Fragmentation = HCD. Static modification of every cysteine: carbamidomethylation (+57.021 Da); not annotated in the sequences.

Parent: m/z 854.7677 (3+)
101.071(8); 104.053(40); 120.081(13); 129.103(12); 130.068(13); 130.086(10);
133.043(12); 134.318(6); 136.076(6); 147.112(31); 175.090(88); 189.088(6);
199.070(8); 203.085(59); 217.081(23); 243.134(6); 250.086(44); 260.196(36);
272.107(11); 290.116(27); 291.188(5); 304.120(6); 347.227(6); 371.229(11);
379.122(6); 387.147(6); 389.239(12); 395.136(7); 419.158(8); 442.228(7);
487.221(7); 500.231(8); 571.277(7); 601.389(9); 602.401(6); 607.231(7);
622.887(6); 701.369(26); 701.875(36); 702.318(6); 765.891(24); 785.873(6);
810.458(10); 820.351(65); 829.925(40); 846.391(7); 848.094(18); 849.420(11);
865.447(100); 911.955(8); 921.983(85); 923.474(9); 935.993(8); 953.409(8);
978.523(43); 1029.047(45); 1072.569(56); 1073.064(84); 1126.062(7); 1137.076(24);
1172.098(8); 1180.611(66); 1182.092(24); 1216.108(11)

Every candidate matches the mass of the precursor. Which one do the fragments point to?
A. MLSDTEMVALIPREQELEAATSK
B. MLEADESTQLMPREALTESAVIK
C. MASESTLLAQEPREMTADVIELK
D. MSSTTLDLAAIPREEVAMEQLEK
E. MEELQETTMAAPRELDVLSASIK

(C)

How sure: high, 99%
Interpreted peaks: Q immonium at 101.071; M immonium at 104.053; y1-H2O at 129.103; y1-NH3 at 130.086; y1 at 147.112; a2 at 175.090; int ST at 189.088; int SE-H2O at 199.070; b2 at 203.085; int SE at 217.081; int IE at 243.134; y2 at 260.196; b3-H2O at 272.107; b3 at 290.116; y3-H2O at 371.229; y3 at 389.239; b4 at 419.158; int LAQE at 442.228; y5 at 601.389; b6 at 607.231; y12++ at 701.369; y12++ isotope at 701.875; b7-H2O at 702.318; y13++ at 765.891; y14++ at 829.925; y15++ at 865.447; y16++ at 921.983; y17++ at 978.523; y18++ at 1029.047; y19++ at 1072.569; y19++ isotope at 1073.064; y20++ at 1137.076; y21-NH3++ at 1172.098; y21++ at 1180.611; y22++ at 1216.108